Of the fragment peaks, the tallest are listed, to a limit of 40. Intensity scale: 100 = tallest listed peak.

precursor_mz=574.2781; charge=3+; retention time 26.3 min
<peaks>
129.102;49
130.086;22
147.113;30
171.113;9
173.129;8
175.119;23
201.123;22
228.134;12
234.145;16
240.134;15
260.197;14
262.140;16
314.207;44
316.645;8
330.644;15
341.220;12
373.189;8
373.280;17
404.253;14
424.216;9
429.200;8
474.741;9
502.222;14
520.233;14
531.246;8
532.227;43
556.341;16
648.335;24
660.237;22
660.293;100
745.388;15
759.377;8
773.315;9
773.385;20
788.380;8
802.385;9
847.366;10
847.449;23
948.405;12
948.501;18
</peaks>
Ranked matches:
  ERMDQITAQKEEDK, confident, 99%
Formula: C69H117N21O28S | Monoisotopic mass: 1719.8098 Da | Precursor error: +1.6 ppm | Bonds covered: 8 of 13 | Protein: Synaptopodin-2 (SYNPO2, Q9UMS6) | Location: 500-513 | Observed mass: 1719.812 Da | Residues whose order the peaks leave open: E1-D4, A8-Q9
Peak identities:
* 129.102 = y1-H2O
* 130.086 = y1-NH3
* 147.113 = y1
* 262.140 = y2
* 330.644 = b5²⁺
* 424.216 = y7²⁺
* 429.200 = b7-NH3²⁺
* 474.741 = y8²⁺
* 502.222 = y4-H2O
* 520.233 = y4
* 532.227 = b4
* 648.335 = y5
* 660.293 = b5

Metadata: Sample source (organism): Homo sapiens. Recorded for this sample: clinical group: histologically normal; time: adult; material: colon; extract: SDS-PAGE gel protein fractionation; method: gel fractionation, LTQ Orbitrap Elite; fraction: 11. Digestion was done with trypsin. Precursors were fragmented using HCD.